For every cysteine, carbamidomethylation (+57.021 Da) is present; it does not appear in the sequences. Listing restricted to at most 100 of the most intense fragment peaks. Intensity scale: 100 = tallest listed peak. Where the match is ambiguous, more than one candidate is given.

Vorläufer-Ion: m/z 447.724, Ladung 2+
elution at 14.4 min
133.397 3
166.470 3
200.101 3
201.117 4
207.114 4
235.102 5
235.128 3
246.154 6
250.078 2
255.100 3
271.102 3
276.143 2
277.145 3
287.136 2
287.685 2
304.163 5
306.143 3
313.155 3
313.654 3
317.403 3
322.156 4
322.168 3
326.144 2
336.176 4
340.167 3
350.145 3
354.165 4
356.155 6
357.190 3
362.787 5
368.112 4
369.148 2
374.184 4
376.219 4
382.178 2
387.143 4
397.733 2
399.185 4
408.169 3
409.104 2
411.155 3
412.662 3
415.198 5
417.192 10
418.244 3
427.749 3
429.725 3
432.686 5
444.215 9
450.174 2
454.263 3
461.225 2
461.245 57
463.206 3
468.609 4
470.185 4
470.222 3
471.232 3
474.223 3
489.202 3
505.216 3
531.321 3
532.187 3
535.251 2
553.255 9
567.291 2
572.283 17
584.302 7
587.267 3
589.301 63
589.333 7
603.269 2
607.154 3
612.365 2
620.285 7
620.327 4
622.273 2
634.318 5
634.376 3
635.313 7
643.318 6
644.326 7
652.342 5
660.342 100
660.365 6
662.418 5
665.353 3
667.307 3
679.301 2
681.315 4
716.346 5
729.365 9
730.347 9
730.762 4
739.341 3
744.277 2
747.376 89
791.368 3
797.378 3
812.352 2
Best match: FSAQSQAR (confidence 99%)
Modifications: none; Backbone bonds with an ion: 5 of 7; Taxon: Homo sapiens; Observed mass: 893.433 Da
Peak identities: internal-AQ at 200.10 | a2 at 207.11 | y2 at 246.15 | b3 at 306.14 | y6-NH3²⁺ at 322.16 | y3-NH3 at 357.19 | y7²⁺ at 374.18 | y4-NH3 at 444.22 | y4 at 461.25 | y5 at 589.30 | y6-NH3 at 643.32 | y6 at 660.34 | y7-H2O at 729.37 | y7-NH3 at 730.35 | y7 at 747.38

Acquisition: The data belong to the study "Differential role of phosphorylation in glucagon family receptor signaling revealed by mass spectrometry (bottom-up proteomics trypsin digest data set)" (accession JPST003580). The material is from Homo sapiens. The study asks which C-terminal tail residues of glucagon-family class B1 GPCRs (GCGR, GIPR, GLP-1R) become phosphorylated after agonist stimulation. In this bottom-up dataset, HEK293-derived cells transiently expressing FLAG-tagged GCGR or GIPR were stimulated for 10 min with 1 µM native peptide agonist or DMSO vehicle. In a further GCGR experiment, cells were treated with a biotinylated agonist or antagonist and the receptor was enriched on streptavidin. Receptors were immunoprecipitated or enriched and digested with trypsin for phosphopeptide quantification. Experimental condition: strain: FreeStyle 293-F; material: cells; treatment: biotinylated GCGR agonist; dose: 1 µM; time: 10 min. The sample was digested using trypsin.